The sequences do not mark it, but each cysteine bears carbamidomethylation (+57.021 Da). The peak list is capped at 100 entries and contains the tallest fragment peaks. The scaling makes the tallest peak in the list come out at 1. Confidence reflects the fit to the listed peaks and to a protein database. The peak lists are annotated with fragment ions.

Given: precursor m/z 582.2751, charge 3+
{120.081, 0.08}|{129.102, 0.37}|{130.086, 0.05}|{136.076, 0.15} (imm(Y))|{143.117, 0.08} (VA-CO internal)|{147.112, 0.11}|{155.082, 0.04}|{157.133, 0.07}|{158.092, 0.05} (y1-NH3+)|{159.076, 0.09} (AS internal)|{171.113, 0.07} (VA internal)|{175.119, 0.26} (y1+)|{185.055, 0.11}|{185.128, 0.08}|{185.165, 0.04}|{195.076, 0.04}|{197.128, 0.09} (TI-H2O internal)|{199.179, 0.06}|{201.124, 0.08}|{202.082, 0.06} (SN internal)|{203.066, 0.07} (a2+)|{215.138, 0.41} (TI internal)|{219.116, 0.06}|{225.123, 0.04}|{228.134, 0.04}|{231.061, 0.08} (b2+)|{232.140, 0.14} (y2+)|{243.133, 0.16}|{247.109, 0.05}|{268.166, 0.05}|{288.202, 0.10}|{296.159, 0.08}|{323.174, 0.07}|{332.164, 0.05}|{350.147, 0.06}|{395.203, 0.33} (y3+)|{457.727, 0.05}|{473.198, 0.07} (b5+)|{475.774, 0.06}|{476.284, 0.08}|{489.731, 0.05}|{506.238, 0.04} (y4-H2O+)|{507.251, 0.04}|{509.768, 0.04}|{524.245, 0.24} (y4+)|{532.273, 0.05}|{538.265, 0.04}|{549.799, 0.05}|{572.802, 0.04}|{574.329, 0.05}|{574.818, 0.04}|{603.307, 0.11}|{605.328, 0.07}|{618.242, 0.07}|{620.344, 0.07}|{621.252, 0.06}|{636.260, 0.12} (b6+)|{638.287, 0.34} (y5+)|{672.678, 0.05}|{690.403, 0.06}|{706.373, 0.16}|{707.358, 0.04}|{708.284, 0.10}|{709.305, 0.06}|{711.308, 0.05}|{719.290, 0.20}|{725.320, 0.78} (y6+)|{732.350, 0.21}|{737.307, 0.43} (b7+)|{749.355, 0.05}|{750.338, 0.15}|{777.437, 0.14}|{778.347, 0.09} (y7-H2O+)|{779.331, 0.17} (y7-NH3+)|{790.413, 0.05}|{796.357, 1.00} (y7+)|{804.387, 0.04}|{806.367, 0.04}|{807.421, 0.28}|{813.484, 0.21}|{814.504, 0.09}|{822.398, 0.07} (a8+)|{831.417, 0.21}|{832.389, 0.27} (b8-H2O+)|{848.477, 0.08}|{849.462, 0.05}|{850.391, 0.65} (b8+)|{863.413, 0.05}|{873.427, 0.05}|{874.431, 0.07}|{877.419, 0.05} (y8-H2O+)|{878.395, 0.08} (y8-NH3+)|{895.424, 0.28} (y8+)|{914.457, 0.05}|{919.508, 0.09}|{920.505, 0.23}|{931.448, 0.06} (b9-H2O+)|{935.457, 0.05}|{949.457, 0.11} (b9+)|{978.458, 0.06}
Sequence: DDGGKYTIVASNEYGR
Match probability: 0.99
Modifications: none | Elemental formula: C74H113N21O28 | Calculated monoisotopic mass: 1743.8064 Da | Mass error: -1.7 ppm | Intensity explained: 53% | Bond coverage: 12 of 15 | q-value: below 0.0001 | Measured neutral mass: 1743.803 Da | Order taken from the database: G3-K5
Probable second peptide in the scan: LAM[Oxidation]VEADLER/2 at m/z 581.80, with b2+ 185.128; b3+ 332.164; y4+ 532.273; y5+ 603.307; y6+ 732.350; y7+ 831.417; y8+ 978.458

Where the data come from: Taxonomy: Nasonia vitripennis. Protease used: trypsin. MS instrument: Q Exactive HF.